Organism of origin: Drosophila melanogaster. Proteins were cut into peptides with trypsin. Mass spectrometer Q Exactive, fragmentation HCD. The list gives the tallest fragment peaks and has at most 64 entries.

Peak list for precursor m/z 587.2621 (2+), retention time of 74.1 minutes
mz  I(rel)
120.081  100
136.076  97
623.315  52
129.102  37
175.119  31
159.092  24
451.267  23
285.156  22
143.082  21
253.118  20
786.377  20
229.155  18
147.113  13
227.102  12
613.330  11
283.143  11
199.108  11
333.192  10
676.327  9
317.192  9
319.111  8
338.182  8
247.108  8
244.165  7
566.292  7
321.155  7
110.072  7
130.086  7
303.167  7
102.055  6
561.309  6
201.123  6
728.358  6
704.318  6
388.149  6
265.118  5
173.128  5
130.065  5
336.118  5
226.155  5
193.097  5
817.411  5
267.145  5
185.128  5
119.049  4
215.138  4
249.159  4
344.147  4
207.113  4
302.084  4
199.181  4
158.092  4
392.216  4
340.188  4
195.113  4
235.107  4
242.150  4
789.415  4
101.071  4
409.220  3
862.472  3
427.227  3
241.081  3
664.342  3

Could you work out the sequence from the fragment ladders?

Charge 2+ and m/z 587.2621 put the neutral mass of the precursor at 1172.510 Da.

From the C-terminus, the y series, with water plus one proton (19.018) as its origin:
y1 175.119: +156.101 = R
y2 338.182: +163.063 = Y
y3 451.267: +113.085 = L/I
y4 566.292: +115.025 = D
y5 623.315: +57.023 = G
y6 786.377: +163.062 = Y
Delta mass, final y ion to intact peptide (MH+): 387.14 = a gap of unknown composition

b series, read from the N-terminus, beginning at a proton (1.007):
b2 241.081: +240.074 = a gap (could be C + H, in either order)
b3 388.149: +147.068 = F

Combined: [gap 240.074]FYGDLYR. These steps give only the mass of each gap. L = Leu or Ile.

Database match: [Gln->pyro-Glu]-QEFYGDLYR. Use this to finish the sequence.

Gap 240.074 -> [Gln->pyro-Glu]-QE (240.075)
Peptide mass: 1172.514 Da (calculated).

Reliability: 99%
Labelled peaks:
101.071  Imm-Q
102.055  Imm-E
120.081  Imm-F
136.076  Imm-Y
158.092  y(1)-17
175.119  y(1)
241.081  b(2)
321.155  y(2)-17
336.118  int YGD
338.182  y(2)
388.149  b(3)
451.267  y(3)
566.292  y(4)
623.315  y(5)
786.377  y(6)